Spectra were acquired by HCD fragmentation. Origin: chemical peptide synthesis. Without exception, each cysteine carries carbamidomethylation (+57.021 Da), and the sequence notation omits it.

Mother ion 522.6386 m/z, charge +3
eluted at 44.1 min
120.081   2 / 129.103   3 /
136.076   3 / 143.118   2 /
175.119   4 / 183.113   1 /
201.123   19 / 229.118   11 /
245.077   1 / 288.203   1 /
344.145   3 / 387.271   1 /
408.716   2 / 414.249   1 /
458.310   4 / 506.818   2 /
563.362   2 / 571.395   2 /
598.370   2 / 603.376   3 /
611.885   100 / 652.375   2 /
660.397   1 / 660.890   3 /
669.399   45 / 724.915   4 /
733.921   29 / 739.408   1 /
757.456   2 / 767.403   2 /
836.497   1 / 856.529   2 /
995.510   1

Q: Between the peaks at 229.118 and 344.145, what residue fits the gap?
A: The spacing comes out at 115.027. That corresponds to aspartate (D), residue mass 115.027.

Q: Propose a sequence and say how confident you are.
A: VEDPIRVGEIAVLR, high, 99%

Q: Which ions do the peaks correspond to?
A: y1 (175.119), y2 (288.203), y3 (387.271), y4 (458.310), y5 (571.395), y7 (757.456), y8 (856.529), y9(2+) (506.818), y10(2+) (563.362), y11(2+) (611.885), y12(2+) (669.399), y13(2+) (733.921), b2 (229.118), b3 (344.145), b9 (995.510), y11-NH3(2+) (603.376), y12-H2O(2+) (660.397), y12-NH3(2+) (660.890), y13-H2O(2+) (724.915), a2 (201.123), int ED (245.077), int PIRVGE (652.375)

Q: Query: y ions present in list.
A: y1, y2, y3, y4, y5, y7, y8, y9, y10, y11, y12 and y13.

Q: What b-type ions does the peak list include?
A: b2, b3 and b9.

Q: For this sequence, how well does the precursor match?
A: With a calculated m/z of 522.6385, the error comes to +0.2 ppm.